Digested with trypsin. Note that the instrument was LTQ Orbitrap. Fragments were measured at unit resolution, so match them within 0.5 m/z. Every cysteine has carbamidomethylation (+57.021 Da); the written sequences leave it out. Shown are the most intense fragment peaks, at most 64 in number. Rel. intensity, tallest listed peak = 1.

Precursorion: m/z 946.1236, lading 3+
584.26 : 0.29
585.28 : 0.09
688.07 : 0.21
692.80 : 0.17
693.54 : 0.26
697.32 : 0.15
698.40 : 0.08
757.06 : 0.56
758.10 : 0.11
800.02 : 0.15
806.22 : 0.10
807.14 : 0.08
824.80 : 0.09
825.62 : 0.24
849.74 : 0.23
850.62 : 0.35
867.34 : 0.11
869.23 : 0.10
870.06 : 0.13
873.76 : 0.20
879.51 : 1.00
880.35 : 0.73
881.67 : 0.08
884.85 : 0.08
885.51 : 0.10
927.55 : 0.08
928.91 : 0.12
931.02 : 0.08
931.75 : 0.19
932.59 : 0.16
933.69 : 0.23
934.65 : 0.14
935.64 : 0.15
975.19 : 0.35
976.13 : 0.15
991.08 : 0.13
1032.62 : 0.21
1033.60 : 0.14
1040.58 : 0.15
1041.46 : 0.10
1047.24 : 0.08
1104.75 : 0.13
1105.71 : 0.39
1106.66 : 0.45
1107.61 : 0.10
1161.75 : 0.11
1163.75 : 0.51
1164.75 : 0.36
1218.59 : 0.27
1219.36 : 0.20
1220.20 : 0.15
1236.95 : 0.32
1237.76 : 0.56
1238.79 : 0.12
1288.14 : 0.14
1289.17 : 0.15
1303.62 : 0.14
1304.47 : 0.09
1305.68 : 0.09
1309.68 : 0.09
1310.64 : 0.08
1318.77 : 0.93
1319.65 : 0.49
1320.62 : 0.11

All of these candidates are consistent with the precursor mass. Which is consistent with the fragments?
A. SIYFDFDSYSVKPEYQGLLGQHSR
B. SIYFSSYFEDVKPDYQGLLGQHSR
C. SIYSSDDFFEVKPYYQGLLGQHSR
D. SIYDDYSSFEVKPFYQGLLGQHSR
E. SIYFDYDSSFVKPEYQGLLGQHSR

A.

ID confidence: high
Assignments:
y5	584.26
y5 M+1	585.28
y12++	692.80
y6	697.32
y6 M+1	698.40
y13++	757.06
y8	867.34
y22+++	879.51
y16++	931.75
y17++	975.19
y18++	1032.62
y20++	1163.75
y21++	1236.95
b22++	1288.14
y22++	1318.77